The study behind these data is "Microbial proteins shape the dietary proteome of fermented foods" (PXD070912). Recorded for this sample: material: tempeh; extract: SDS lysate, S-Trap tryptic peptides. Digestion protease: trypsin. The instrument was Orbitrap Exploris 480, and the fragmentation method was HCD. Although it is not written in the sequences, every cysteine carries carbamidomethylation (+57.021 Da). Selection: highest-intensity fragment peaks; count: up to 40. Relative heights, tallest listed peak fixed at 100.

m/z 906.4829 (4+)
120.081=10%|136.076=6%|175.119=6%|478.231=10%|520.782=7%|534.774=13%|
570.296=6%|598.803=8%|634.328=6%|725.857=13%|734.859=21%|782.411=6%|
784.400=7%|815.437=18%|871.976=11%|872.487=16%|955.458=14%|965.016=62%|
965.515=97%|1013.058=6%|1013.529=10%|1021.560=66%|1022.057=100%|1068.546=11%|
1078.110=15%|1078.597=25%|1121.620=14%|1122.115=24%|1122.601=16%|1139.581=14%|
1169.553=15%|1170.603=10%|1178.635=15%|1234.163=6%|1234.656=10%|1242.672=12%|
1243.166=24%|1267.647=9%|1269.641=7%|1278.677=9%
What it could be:
  TNDRPSIGNLAGANSLLN(+0.98)ALPEEVIQQTFNLRR, probability 0.80
Observed mass: 3621.902 Da
Peak identities: 175.119 y1+; 815.437 y13++; 871.976 y14++; 965.016 y16++; 1021.560 y17++; 1078.110 y18++; 1121.620 y19++; 1178.635 y20++; 1242.672 y22++; 784.400 b7+; 955.458 b9+; 478.231 b9++; 1068.546 b10+; 534.774 b10++; 1139.581 b11+; 570.296 b11++; 598.803 b12++; 1267.647 b13+; 634.328 b13++; 734.859 b15++; 1013.058 y17-NH3++; 1234.163 y22-NH3++; 725.857 b15-H2O++; 782.411 b16-H2O++; 120.081 imm(F); 965.515 y16++ M+1; 1022.057 y17++ M+1; 1122.115 y19++ M+1; 1234.656 y22-NH3++ M+1; 1243.166 y22++ M+1